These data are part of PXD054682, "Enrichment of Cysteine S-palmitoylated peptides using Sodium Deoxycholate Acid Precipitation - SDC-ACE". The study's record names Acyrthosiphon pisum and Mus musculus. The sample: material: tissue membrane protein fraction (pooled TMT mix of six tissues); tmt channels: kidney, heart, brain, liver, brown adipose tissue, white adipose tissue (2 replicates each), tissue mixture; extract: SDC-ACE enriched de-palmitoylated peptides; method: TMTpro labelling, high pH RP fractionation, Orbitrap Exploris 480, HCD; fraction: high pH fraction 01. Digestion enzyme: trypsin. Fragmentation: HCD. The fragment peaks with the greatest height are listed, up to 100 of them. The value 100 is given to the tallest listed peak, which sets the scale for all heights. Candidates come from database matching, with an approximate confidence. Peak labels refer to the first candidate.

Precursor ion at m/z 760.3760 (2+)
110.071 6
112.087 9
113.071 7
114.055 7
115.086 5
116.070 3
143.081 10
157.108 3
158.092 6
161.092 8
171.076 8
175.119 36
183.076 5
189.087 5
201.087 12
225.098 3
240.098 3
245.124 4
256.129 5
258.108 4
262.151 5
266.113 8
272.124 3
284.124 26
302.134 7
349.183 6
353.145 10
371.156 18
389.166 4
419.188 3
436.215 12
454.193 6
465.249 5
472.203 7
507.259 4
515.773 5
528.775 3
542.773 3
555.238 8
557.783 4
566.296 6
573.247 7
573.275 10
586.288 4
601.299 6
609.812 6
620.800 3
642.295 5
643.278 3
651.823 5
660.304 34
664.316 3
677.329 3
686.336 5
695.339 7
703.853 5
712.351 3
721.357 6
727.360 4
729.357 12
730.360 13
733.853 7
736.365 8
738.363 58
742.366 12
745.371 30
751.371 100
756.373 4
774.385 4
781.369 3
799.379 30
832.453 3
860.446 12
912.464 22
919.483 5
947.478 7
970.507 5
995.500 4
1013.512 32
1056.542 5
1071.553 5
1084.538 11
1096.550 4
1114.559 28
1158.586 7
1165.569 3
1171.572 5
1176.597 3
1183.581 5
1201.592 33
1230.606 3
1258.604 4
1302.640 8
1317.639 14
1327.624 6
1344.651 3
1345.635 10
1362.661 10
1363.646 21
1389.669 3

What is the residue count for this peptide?
Peptide length = 14 residues.

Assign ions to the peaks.
- 175.119: y1 +R
- 262.151: y2 +S
- 349.183: y3 +S
- 436.215: y4 +S
- 573.275: y5 +H
- 660.304: y6 +S
- 465.249: y8(2+) +IR
- 515.773: y9(2+) +T
- 566.296: y10(2+) +T
- 609.812: y11(2+) +S
- 703.853: y13(2+) +ST
- 114.055: b1 +(+42.01)-A
- 201.087: b2 +S
- 302.134: b3 +T
- 389.166: b4 +S
- 860.446: b8
- 947.478: b9 +S
- 1084.538: b10 +H
- 542.773: b10(2+)
- 1171.572: b11 +S
- 586.288: b11(2+)
- 1258.604: b12 +S
- 1345.635: b13 +S
- 157.108: y1-H2O
- 158.092: y1-NH3
- 245.124: y2-NH3
- 419.188: y4-NH3
- 642.295: y6-H2O
- 643.278: y6-NH3
- 799.379: y7-NH3
- 912.464: y8-NH3
- 1013.512: y9-NH3
- 507.259: y9-NH3(2+)
- 1114.559: y10-NH3
- 557.783: y10-NH3(2+)
- 1201.592: y11-NH3
- 601.299: y11-NH3(2+)
- 1302.640: y12-NH3
- 651.823: y12-NH3(2+)
- 1389.669: y13-NH3
- 695.339: y13-NH3(2+)
- 183.076: b2-H2O
- 284.124: b3-H2O
- 371.156: b4-H2O
- 472.203: b5-H2O
- 573.247: b6-H2O
- 686.336: b7-H2O
- 620.800: b12-H2O(2+)
- 1327.624: b13-H2O
- 664.316: b13-H2O(2+)
- 832.453: a8
- 919.483: a9
- 1056.542: a10
- 1230.606: a12
- 1317.639: a13
- 751.371: precursor-H2O(2+)
- 161.092: internal ST-CO
- 171.076: internal ST-H2O
- 189.087: internal ST
- 225.098: internal SH
- 110.071: Imm-H
- 112.087: Imm-R-NH3

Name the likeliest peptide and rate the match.
(+42.01)-ASTSTTIRSHSSSR
Assignment confidence: 99%

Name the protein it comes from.
Keratin, type II cytoskeletal 6A (KRT6A, P02538, Homo sapiens), residues 2 to 15 (shared; other genes: 1).

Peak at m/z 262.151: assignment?
The m/z 262.151 peak is y2, meaning the last 2 residues (SR), charge 1+.

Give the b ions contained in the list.
b1, b2, b3, b4, b8, b9, b10, b11, b12 and b13.

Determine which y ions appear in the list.
y1, y2, y3, y4, y5, y6, y8, y9, y10, y11 and y13.